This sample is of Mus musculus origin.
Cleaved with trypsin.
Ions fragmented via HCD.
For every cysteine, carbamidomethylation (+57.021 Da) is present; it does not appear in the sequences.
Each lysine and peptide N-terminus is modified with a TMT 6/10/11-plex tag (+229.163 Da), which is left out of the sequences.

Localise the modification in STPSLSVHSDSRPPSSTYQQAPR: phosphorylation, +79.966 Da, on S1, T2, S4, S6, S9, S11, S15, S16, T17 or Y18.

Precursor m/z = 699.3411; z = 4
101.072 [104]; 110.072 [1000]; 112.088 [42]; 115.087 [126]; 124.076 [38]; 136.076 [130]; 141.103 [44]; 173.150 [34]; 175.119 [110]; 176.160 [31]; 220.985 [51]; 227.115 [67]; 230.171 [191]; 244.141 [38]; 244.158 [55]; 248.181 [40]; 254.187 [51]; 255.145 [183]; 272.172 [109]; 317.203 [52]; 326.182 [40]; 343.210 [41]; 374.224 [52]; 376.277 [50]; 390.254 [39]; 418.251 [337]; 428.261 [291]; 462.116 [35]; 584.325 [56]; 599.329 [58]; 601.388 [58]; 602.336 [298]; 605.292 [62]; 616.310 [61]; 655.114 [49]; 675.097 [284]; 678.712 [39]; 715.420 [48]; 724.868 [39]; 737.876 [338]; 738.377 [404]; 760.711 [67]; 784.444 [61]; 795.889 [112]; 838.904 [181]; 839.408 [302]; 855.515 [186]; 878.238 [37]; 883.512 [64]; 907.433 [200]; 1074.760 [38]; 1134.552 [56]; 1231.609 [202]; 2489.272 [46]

The modified residue is S6: STPSLS[+79.9663]VHSDSRPPSSTYQQAPR. Placement on S6 fits b4 at 602.336 and b5 at 715.420; placement on S4 does not. It is S6, and not S9, that fits y16³⁺ at 605.292, y15²⁺ at 838.904 and y16²⁺ at 907.433. Checked against b2 at 418.251, b4 at 602.336 and b5 at 715.420: S6 fits, no fit for T2.

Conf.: 0.99
Assignments: 101.072 imm Q, 110.072 imm H, 112.088 imm R-NH3, 136.076 imm Y, 175.119 y1, 230.171 whole tag, 244.141 internal-SR, 255.145 y2-NH3, 272.172 y2, 317.203 b1, 326.182 y3-NH3, 343.210 y3, 390.254 a2, 418.251 b2, 584.325 b4-H2O, 599.329 y5, 602.336 b4, 605.292 y16³⁺, 616.310 y11²⁺, 715.420 b5, 737.876 y13²⁺, 738.377 y13²⁺ 13C, 784.444 b6-H3PO4, 838.904 y15²⁺, 839.408 y15²⁺ 13C, 883.512 b7-H3PO4, 907.433 y16²⁺, 1134.552 y10, 1231.609 y11